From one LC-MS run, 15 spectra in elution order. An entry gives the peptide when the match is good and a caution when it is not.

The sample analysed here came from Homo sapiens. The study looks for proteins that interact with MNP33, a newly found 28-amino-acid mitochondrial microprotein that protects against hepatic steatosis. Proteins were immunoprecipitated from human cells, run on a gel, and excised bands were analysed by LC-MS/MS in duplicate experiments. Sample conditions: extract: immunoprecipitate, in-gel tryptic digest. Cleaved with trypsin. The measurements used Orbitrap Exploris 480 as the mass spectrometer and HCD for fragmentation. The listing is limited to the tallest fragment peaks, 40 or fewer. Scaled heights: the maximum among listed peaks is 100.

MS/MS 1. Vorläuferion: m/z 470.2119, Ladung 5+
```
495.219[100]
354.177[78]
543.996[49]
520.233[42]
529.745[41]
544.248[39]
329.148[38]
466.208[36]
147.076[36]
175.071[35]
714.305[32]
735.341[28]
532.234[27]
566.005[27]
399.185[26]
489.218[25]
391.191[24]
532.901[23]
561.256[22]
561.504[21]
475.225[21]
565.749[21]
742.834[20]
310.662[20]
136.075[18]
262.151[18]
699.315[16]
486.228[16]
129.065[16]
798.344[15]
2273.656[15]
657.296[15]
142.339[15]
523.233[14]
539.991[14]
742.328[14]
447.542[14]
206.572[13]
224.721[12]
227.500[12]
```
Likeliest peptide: SSSRGPYESGSGHSSGLGHQ[Deamidated]ESR (confident)
Explained intensity: 54% | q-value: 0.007
Assignments: 136.075 is Imm-Y | 147.076 is a2 | 175.071 is b2 | 262.151 is y2 | 329.148 is y5++ | 391.191 is y3 | 399.185 is y11+++ | 466.208 is y14+++ | 475.225 is b5 | 486.228 is y9++ | 495.219 is y15+++ | 520.233 is y4 | 529.745 is y10++ | 657.296 is y5 | 714.305 is y6 | 735.341 is b7 | 742.328 is y15++ | 742.834 is y15++ 13C | 798.344 is y16-NH3++

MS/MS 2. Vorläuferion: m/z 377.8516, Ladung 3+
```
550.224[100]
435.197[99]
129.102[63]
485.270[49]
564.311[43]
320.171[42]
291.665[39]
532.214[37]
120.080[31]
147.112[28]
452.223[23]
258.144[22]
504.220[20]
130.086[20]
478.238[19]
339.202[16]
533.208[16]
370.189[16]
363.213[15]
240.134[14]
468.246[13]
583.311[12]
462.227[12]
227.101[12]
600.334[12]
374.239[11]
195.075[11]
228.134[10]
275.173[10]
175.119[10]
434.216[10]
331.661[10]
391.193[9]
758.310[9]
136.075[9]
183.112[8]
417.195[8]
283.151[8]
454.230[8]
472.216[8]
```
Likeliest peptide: RYDD[Dehydrated]PEVQK (tentative) or RYDDPE[Dehydrated]VQK (tentative)
The doubt is over which residue is modified.
Assignments (top candidate): 129.102 is y1-H2O | 130.086 is y1-NH3 | 136.075 is Imm-Y | 147.112 is y1 | 195.075 is internal D[Dehydrated]P | 227.101 is internal PE | 228.134 is internal VQ | 258.144 is y2-NH3 | 275.173 is y2 | 291.665 is y5-H2O++ | 320.171 is b2 | 374.239 is y3 | 435.197 is b3 | 454.230 is internal PEVQ | 485.270 is y4-H2O | 504.220 is a4 | 532.214 is b4 | 583.311 is y5-NH3 | 600.334 is y5 | 758.310 is b6

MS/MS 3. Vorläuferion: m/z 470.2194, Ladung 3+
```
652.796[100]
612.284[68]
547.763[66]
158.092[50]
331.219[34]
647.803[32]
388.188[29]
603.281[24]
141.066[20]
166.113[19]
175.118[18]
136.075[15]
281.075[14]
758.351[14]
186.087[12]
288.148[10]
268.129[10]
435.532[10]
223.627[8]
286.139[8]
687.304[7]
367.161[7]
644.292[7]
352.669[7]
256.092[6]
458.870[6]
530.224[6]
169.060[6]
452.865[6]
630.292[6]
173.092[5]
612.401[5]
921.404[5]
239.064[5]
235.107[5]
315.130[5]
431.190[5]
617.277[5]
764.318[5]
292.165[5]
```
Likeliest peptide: NAEK[Formyl]YAEEDRR (fairly confident)
Explained intensity: 65% | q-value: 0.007
Assignments: 136.075 is Imm-Y | 158.092 is a2 | 166.113 is y2++ | 169.060 is b2-NH3 | 175.118 is y1 | 186.087 is b2 | 223.627 is y3++ | 235.107 is internal YA | 268.129 is internal EK[Formyl]-H2O | 286.139 is internal EK[Formyl] | 288.148 is y4++ | 315.130 is b3 | 331.219 is y2 | 352.669 is y5++ | 388.188 is y6++ | 547.763 is y8++ | 603.281 is y9-H2O++ | 612.284 is y9++ | 647.803 is y10++ | 687.304 is b6-H2O | 921.404 is y7-NH3

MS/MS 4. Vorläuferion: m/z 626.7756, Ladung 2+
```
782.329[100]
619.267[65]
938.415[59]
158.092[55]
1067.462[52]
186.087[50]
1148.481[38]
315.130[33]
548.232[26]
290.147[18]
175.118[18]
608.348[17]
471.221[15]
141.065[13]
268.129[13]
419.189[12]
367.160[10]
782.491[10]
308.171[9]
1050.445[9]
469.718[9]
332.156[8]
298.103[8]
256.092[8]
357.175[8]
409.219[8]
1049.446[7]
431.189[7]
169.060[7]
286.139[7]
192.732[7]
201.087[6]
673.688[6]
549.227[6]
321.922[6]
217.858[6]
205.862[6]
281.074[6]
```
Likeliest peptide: NAEK[Formyl]YAEEDR (fairly confident)
Explained intensity: 77% | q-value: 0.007
Assignments: 158.092 is a2 | 169.060 is b2-NH3 | 175.118 is y1 | 186.087 is b2 | 201.087 is internal AE | 268.129 is internal EK[Formyl]-H2O | 286.139 is internal EK[Formyl] | 290.147 is y2 | 298.103 is b3-NH3 | 315.130 is b3 | 357.175 is internal AEK[Formyl] | 419.189 is y3 | 469.718 is y7++ | 471.221 is b4 | 548.232 is y4 | 619.267 is y5 | 782.329 is y6 | 938.415 is y7 | 1049.446 is y8-H2O | 1050.445 is y8-NH3 | 1067.462 is y8

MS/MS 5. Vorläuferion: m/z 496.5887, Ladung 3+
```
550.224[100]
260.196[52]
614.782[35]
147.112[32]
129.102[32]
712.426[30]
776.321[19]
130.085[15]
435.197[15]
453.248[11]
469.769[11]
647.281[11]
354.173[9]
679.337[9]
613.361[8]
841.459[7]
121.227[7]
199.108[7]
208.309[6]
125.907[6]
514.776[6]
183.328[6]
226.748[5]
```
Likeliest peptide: RYDDPEVQKD[Dehydrated]IK (fairly confident)
Explained intensity: 88% | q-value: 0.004
Assignments: 129.102 is y1-H2O | 130.085 is y1-NH3 | 147.112 is y1 | 260.196 is y2 | 354.173 is internal QKD[Dehydrated] | 435.197 is b3 | 453.248 is internal VQKD[Dehydrated] | 469.769 is y8++ | 550.224 is b4 | 613.361 is y5 | 614.782 is b10++ | 647.281 is b5 | 679.337 is internal PEVQKD[Dehydrated] | 712.426 is y6 | 776.321 is b6

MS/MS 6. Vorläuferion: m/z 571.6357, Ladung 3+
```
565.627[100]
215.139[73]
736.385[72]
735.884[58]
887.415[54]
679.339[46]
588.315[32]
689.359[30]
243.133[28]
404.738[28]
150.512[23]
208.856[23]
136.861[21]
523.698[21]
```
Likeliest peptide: ELLARKDSE[Dehydrated]TGENIR (doubtful) or ELLARKDS[Dehydrated]ETGENIR (doubtful) or ELLARKD[Dehydrated]SETGENIR (doubtful)
The doubt is over which residue is modified.
Assignments (top candidate): 215.139 is a2 | 243.133 is b2 | 404.738 is b7-H2O++ | 565.627 is precursor-H2O+++ | 588.315 is y5 | 679.339 is y12++ | 689.359 is y6 | 735.884 is y13++ | 736.385 is y13++ 13C | 887.415 is y8

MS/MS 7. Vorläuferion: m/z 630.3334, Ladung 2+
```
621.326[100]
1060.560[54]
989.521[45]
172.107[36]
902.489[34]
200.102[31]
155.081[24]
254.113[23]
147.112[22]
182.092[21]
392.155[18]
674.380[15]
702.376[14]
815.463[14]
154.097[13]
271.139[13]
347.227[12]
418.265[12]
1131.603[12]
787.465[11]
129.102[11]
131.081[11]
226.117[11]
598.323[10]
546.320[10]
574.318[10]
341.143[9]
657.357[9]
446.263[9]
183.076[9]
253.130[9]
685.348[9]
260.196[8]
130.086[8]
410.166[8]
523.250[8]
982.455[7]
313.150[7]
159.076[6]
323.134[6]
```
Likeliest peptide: QAASS[Formyl]LQQASLK (leaning)
Assignments: 129.102 is y1-H2O | 130.086 is y1-NH3 | 131.081 is internal AS-CO | 147.112 is y1 | 159.076 is internal AS | 172.107 is a2 | 182.092 is b2-H2O | 183.076 is b2-NH3 | 200.102 is b2 | 253.130 is b3-H2O | 254.113 is b3-NH3 | 260.196 is y2 | 271.139 is b3 | 341.143 is b4-NH3 | 347.227 is y3 | 418.265 is y4 | 546.320 is y5 | 621.326 is precursor-H2O++ | 657.357 is y6-NH3 | 674.380 is y6 | 787.465 is y7 | 902.489 is y8 | 982.455 is b10-H2O | 989.521 is y9 | 1060.560 is y10 | 1131.603 is y11

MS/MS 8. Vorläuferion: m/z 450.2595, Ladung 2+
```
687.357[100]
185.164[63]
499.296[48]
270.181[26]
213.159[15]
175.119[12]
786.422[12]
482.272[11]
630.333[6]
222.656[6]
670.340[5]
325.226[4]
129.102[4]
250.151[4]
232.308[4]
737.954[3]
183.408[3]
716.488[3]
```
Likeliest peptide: LVGMPAK[Formyl]R (fairly confident)
Explained intensity: 92% | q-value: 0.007
Assignments: 175.119 is y1 | 185.164 is a2 | 213.159 is b2 | 250.151 is y4++ | 270.181 is b3 | 482.272 is y4-NH3 | 499.296 is y4 | 630.333 is y5 | 670.340 is y6-NH3 | 687.357 is y6 | 786.422 is y7

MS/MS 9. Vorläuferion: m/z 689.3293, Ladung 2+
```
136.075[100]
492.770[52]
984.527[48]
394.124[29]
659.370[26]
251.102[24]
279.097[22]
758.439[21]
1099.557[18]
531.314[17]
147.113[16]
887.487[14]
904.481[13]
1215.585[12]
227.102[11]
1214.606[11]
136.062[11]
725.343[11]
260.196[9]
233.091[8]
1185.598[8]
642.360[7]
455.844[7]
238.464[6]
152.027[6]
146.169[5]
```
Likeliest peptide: YDDPEVQK[Formyl]DIK (fairly confident)
Explained intensity: 81% | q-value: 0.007
Assignments: 136.075 is Imm-Y | 147.113 is y1 | 227.102 is internal PE | 251.102 is a2 | 260.196 is y2 | 279.097 is b2 | 394.124 is b3 | 492.770 is y8++ | 531.314 is y4 | 659.370 is y5 | 725.343 is internal PEVQK[Formyl]D | 758.439 is y6 | 887.487 is y7 | 984.527 is y8 | 1099.557 is y9

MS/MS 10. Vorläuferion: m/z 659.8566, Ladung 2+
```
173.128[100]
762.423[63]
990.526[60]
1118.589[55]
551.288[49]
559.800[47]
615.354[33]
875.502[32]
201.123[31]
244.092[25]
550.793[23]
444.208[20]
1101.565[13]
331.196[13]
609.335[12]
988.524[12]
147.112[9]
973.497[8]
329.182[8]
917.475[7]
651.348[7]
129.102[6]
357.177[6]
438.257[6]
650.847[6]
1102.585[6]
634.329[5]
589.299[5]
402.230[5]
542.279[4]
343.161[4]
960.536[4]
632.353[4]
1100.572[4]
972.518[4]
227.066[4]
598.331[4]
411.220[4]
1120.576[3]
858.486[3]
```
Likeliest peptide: TVQDLFGRAPSK (confident)
Explained intensity: 94% | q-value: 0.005
Assignments: 129.102 is y1-H2O | 147.112 is y1 | 173.128 is a2 | 201.123 is b2 | 244.092 is internal QD | 329.182 is b3 | 331.196 is y3 | 343.161 is internal VQD | 357.177 is internal QDL | 402.230 is y4 | 438.257 is y8++ | 444.208 is b4 | 550.793 is y10-H2O++ | 551.288 is y10-NH3++ | 559.800 is y10++ | 598.331 is y6-NH3 | 609.335 is y11++ | 615.354 is y6 | 650.847 is precursor-H2O++ | 651.348 is precursor-NH3++ | 762.423 is y7 | 858.486 is y8-NH3 | 875.502 is y8 | 917.475 is b8 | 972.518 is y9-H2O | 973.497 is y9-NH3 | 988.524 is b9 | 990.526 is y9 | 1100.572 is y10-H2O | 1101.565 is y10-NH3 | 1118.589 is y10

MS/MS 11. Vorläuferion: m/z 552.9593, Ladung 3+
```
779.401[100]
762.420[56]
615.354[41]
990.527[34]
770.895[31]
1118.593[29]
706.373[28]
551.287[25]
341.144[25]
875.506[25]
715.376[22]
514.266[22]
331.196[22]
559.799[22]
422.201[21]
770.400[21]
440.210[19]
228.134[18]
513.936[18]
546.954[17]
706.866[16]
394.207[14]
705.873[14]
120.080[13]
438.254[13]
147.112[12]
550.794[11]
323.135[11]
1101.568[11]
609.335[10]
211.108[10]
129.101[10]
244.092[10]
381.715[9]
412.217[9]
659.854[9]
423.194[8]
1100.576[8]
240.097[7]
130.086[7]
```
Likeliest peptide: VQQ[Ammonia-loss]TVQDLFGRAPSK (fairly confident)
Explained intensity: 91%
Assignments: 120.080 is Imm-F | 129.101 is y1-H2O | 130.086 is y1-NH3 | 147.112 is y1 | 211.108 is b2-NH3 | 228.134 is b2 | 240.097 is internal QQ[Ammonia-loss] | 244.092 is internal QD | 323.135 is internal QQ[Ammonia-loss]T-H2O | 331.196 is y3 | 341.144 is internal QQ[Ammonia-loss]T | 381.715 is y7++ | 412.217 is a4 | 422.201 is b4-H2O | 438.254 is y8++ | 440.210 is b4 | 546.954 is precursor-H2O+++ | 550.794 is y10-H2O++ | 551.287 is y10-NH3++ | 559.799 is y10++ | 609.335 is y11++ | 615.354 is y6 | 659.854 is y12++ | 706.373 is y13-H2O++ | 706.866 is y13-NH3++ | 715.376 is y13++ | 762.420 is y7 | 770.400 is y14-H2O++ | 770.895 is y14-NH3++ | 779.401 is y14++ | 875.506 is y8 | 990.527 is y9 | 1100.576 is y10-H2O | 1101.568 is y10-NH3 | 1118.593 is y10

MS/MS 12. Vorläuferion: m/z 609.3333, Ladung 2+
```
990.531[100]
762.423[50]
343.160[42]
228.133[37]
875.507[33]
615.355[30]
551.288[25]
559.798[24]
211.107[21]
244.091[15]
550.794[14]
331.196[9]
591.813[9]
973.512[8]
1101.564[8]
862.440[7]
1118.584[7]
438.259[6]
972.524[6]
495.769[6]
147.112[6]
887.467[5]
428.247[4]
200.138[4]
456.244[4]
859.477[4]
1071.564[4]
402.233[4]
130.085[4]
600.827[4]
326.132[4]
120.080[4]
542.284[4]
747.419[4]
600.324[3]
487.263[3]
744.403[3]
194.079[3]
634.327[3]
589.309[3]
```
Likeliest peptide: VQDLFGRAPSK (confident)
Explained intensity: 92% | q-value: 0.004
Assignments: 120.080 is Imm-F | 130.085 is y1-NH3 | 147.112 is y1 | 200.138 is a2 | 211.107 is b2-NH3 | 228.133 is b2 | 244.091 is internal QD | 326.132 is b3-NH3 | 331.196 is y3 | 343.160 is b3 | 402.233 is y4 | 428.247 is a4 | 438.259 is y8++ | 456.244 is b4 | 495.769 is y9++ | 550.794 is y10-H2O++ | 551.288 is y10-NH3++ | 559.798 is y10++ | 600.324 is precursor-H2O++ | 600.827 is precursor-H2O++ 13C | 615.355 is y6 | 762.423 is y7 | 859.477 is a8 | 875.507 is y8 | 887.467 is b8 | 972.524 is y9-H2O | 973.512 is y9-NH3 | 990.531 is y9 | 1101.564 is y10-NH3 | 1118.584 is y10

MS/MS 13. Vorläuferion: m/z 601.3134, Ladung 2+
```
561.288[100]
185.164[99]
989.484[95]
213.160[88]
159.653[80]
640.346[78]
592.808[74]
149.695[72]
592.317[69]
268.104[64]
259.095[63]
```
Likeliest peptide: unassigned

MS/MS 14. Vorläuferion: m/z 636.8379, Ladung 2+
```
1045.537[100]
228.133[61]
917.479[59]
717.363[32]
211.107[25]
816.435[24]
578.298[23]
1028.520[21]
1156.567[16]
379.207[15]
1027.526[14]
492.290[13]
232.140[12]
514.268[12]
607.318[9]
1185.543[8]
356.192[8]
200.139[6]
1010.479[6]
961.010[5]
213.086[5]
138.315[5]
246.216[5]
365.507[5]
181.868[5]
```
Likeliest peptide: VQQTVQD[Dehydrated]LFGR (tentative)
Assignments: 200.139 is a2 | 211.107 is b2-NH3 | 228.133 is b2 | 232.140 is y2 | 356.192 is b3 | 379.207 is y3 | 492.290 is y4 | 514.268 is y9-H2O++ | 578.298 is y10-H2O++ | 717.363 is y6 | 816.435 is y7 | 917.479 is y8 | 1027.526 is y9-H2O | 1028.520 is y9-NH3 | 1045.537 is y9 | 1156.567 is y10-NH3

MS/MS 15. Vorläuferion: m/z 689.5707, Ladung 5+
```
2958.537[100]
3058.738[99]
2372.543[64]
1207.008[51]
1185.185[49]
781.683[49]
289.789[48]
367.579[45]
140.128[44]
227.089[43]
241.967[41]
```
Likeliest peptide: SPVSLTAHSLIGASPKQTNLTKAQEVHSTGINR at M+1 (doubtful)
Assignments: nothing assigned